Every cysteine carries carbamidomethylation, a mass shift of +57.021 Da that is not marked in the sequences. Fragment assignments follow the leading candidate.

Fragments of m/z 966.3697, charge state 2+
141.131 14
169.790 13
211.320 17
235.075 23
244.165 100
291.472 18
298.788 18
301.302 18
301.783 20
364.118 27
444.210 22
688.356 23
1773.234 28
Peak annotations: 244.165 -> y2+ +PK | 235.075 -> b2+ +M(+15.99)S | 364.118 -> b3+ +E
Peptide matches: {"M(+15.99)SESQSM(+15.99)QEEMQDDPK": "outside chance", "M(+15.99)SESQSMQEEM(+15.99)QDDPK": "outside chance"}
Too few site-determining ions to place the modification firmly.
Observed mass: 1930.725 Da

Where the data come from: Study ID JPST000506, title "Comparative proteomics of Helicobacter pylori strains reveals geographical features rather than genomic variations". The study profiles the whole proteomes of 7 Helicobacter pylori strains by LC-MS/MS. It searches the data against a non-redundant tryptic peptide database built from 52 sequenced H. pylori genomes, so that strains without a sequenced genome can also be analysed. Strains are clustered by proteome profile and compared with genome-based clustering, and phosphorylation sites are identified. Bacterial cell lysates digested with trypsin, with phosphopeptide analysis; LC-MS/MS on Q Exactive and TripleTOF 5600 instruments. Digestion enzyme: trypsin.